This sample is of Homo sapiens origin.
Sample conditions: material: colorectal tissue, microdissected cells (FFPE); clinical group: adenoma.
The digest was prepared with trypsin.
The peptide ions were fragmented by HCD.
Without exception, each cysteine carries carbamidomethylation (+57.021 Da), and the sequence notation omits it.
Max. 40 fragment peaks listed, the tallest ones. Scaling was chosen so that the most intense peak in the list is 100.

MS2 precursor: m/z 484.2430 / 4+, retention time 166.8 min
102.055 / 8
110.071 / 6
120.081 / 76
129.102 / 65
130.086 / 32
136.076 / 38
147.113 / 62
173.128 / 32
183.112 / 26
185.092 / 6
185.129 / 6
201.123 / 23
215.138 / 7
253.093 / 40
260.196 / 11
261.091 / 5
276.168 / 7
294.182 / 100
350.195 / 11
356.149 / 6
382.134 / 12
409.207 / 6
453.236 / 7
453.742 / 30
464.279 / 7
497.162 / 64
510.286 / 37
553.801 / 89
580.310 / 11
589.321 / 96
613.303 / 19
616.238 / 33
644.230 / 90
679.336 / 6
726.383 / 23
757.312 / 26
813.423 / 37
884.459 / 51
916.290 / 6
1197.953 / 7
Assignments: 102.055 -> imm(E); 110.071 -> imm(H); 120.081 -> imm(F); 129.102 -> y(1)-H2O; 130.086 -> y(1)-NH3; 147.113 -> y(1); 173.128 -> internal SL-CO; 183.112 -> internal SL-H2O; 185.129 -> internal LA; 201.123 -> internal SL; 253.093 -> b(2); 276.168 -> y(2)-H2O; 294.182 -> y(2); 382.134 -> b(3); 409.207 -> y(3); 453.742 -> y(8)^2; 497.162 -> b(4); 510.286 -> y(9)^2; 553.801 -> y(10)^2; 580.310 -> y(11)-H2O^2; 589.321 -> y(11)^2; 616.238 -> a(5); 644.230 -> b(5); 679.336 -> y(6); 757.312 -> b(6)
Likeliest peptide: DHEDFLASLARAQADFK
Chance of being right: 99%
Alternative assignments: none
Modified residues: none; Chemical formula: C85H128N24O28; Theoretical neutral mass: 1932.9330 Da; Error: +5.1 ppm; Neutral mass: 1932.943 Da